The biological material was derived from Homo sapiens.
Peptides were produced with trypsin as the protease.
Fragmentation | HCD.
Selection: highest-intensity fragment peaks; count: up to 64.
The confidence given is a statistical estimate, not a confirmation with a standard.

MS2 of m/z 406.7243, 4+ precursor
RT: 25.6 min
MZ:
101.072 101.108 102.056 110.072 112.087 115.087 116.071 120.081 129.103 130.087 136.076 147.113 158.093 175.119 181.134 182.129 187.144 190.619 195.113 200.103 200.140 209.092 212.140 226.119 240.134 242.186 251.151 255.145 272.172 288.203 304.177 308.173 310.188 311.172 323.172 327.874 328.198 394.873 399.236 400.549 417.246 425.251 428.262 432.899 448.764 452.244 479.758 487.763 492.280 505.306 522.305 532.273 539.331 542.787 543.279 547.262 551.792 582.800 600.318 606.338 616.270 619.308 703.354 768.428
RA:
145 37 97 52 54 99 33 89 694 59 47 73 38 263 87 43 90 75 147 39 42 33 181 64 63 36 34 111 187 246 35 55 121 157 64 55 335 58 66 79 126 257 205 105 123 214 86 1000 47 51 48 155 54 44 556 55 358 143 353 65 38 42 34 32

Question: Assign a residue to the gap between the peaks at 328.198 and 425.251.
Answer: Here the gap is 97.053, a match for proline (P) with its residue mass of 97.053.

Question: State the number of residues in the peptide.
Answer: Length: 15 residues.

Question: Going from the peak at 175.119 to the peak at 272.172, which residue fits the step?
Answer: The interval measures 97.053 and matches proline (P), residue mass 97.053.

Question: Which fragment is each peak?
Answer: 101.072 is imm(Q), 101.108 is a_1+, 112.087 is imm(R-NH3), 120.081 is imm(F), 158.093 is y_1-NH3+, 175.119 is y_1+, 182.129 is b_2-H2O+, 195.113 is PP internal, 200.103 is AQ internal, 200.140 is b_2+, 226.119 is QP internal, 255.145 is y_2-NH3+, 272.172 is y_2+, 304.177 is FR internal, 310.188 is b_3-H2O+, 311.172 is b_3-NH3+, 323.172 is QPP internal, 328.198 is b_3+, 400.549 is y_11+++, 425.251 is b_4+, 428.262 is y_4+, 432.899 is y_12+++, 452.244 is y_8++, 487.763 is y_9++, 522.305 is b_5+, 542.787 is y_10-H2O++, 551.792 is y_10++

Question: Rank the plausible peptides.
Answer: KAQPPQAFRGDGVPR
Match probability: 0.99
Runners-up: none in contention

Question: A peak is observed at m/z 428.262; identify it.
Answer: For m/z 428.262, the assignment is y_4+: the last 4 residues (GVPR), charge 1+.

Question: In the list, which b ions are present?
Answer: b2, b3, b4 and b5.

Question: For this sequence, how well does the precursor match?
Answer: Calculated m/z: 406.7233; error: +2.4 ppm.